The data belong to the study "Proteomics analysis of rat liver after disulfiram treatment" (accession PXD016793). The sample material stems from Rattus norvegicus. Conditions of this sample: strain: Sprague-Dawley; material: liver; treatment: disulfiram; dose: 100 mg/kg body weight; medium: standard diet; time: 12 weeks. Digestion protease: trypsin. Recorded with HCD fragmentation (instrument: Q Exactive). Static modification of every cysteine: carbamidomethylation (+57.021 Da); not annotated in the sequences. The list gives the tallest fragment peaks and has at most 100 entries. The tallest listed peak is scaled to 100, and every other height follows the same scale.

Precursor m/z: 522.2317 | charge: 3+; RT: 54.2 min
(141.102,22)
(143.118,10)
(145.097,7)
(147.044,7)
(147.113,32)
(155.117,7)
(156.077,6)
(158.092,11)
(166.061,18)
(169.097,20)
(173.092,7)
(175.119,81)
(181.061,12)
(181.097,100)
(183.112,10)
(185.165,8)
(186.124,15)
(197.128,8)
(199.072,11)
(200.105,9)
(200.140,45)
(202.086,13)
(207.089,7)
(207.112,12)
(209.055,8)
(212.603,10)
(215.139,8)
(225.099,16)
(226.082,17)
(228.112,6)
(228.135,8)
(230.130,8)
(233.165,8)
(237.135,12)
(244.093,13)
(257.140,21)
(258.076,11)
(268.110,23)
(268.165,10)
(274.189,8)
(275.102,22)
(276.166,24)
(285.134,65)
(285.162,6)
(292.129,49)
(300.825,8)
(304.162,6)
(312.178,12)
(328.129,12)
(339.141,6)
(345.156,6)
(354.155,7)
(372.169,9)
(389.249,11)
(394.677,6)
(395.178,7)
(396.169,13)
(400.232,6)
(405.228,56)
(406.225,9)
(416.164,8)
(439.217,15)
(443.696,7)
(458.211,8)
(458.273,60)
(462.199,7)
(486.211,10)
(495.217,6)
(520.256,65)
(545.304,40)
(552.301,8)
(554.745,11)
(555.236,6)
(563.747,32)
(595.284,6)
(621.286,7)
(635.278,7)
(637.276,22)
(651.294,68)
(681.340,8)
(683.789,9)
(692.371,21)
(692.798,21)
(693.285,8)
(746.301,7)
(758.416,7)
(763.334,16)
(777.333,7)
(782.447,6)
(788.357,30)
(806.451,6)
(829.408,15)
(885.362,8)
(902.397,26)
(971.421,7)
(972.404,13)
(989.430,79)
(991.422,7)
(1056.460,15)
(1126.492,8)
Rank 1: YQFHSNHMDMVR
How sure: 99%
Molecular formula: C67H97N21O19S2
Monoisotopic mass: 1563.6711 Da
Mass error: +1.4 ppm
Intensity explained: 39%
Taxon: Rattus norvegicus
Measured neutral mass: 1563.673 Da
Matched peaks: 175.119: y1; 274.189: y2; 405.228: y3; 520.256: y4; 651.294: y5; 788.357: y6; 394.677: y6(2+); 902.397: y7; 989.430: y8; 495.217: y8(2+); 1126.492: y9; 563.747: y9(2+); 637.276: y10(2+); 292.129: b2; 777.333: b6; 158.092: y1-NH3; 885.362: y7-NH3; 971.421: y8-H2O; 972.404: y8-NH3; 486.211: y8-H2O(2+); 554.745: y9-H2O(2+); 555.236: y9-NH3(2+); 692.798: y11-NH3(2+); 275.102: b2-NH3; 339.141: int(HSN); 354.155: int(FHS-H2O); 372.169: int(FHS)